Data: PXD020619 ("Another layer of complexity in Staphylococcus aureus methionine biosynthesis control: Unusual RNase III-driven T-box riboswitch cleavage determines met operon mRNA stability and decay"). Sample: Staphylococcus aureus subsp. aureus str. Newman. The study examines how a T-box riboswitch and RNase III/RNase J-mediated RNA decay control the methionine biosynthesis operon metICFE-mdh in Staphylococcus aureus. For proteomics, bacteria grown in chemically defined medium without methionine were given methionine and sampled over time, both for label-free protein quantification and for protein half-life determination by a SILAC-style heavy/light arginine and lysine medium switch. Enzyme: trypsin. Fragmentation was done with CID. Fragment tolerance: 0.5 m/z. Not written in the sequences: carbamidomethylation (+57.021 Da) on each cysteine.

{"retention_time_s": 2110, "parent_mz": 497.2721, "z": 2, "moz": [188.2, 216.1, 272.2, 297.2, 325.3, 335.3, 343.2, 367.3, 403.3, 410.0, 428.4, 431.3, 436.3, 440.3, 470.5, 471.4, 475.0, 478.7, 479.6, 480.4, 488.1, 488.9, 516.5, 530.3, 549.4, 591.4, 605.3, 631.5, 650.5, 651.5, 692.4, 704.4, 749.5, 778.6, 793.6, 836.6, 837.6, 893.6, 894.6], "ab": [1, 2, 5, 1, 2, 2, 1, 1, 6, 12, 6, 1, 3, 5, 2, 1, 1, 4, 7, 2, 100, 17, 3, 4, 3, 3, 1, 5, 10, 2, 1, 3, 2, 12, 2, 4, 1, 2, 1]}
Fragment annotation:
  488.1 precursor-H2O 2+
  778.6 y7
  403.3 y4
  631.5 y6
  440.3 y8 2+
  516.5 y5
  591.4 b5
Peptide candidates:
1. NTFDIAGKK (prob. 99%)
Modifications: none
Formula: C44H72N12O14
Monoisotopic mass: 992.5291 Da
Matched intensity: 56%
Cleavages seen: 5 of 8
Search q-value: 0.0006
Species: Staphylococcus aureus
Order not shown by the fragments: A6-K9